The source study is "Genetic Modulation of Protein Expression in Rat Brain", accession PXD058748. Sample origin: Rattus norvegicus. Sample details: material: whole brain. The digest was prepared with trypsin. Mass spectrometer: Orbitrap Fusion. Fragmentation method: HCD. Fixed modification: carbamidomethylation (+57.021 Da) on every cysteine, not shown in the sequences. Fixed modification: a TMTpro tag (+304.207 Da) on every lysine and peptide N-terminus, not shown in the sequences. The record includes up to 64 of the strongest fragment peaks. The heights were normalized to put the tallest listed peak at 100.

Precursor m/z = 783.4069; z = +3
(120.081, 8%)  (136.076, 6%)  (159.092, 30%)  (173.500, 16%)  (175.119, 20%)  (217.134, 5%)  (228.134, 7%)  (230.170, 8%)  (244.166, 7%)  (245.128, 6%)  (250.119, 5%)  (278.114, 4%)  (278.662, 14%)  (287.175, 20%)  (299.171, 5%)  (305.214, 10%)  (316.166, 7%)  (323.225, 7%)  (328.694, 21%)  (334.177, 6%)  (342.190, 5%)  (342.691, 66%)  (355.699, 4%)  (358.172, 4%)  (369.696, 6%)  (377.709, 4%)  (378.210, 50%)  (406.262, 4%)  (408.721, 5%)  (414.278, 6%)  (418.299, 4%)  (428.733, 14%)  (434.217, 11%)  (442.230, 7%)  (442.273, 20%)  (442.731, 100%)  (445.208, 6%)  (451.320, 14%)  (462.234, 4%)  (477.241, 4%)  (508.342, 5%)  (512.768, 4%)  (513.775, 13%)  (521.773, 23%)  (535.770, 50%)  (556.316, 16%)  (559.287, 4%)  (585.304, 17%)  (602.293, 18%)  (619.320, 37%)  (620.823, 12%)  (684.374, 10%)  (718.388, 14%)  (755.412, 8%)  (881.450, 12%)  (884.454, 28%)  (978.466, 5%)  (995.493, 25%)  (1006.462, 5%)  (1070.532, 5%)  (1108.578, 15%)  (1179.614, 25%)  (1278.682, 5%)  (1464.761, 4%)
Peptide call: HNQAEWVALNYVPFAER - 0.99
Mods: only the fixed ones; Formula: C102[13C]7H159N27[15N]2O29; Monoisotopic mass: 2347.2034 Da; Precursor error: -1.9 ppm; Explained intensity: 78%; Bonds covered: 13 of 16; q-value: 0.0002; Protein match: RCG59435, isoform CRA_b (Mon2, A6HQN6); Residues: 649-665; Taxon: Rattus norvegicus
Annotation:
ion	m/z
F immonium	120.081
Y immonium	136.076
W immonium	159.092
y1	175.119
PF-CO internal	217.134
LN internal	228.134
PF internal	245.128
NY-CO internal	250.119
NY internal	278.114
b2++	278.662
ALN internal	299.171
cleaved tag	305.214
PFA internal	316.166
b3-NH3++	334.177
b3++	342.691
y3-NH3	358.172
b4-NH3++	369.696
b4++	378.210
a1	414.278
b5-NH3++	434.217
b1	442.273
b5++	442.731
PFAE internal	445.208
ALNY internal	462.234
b6++	535.770
b2	556.316
b7++	585.304
y5-NH3	602.293
y5	619.320
b8++	620.823
b3	684.374
y6	718.388
b4	755.412
y7	881.450
b5	884.454
y8-NH3	978.466
y8	995.493
b6	1070.532
y9	1108.578
y10	1179.614
y11	1278.682
y12	1464.761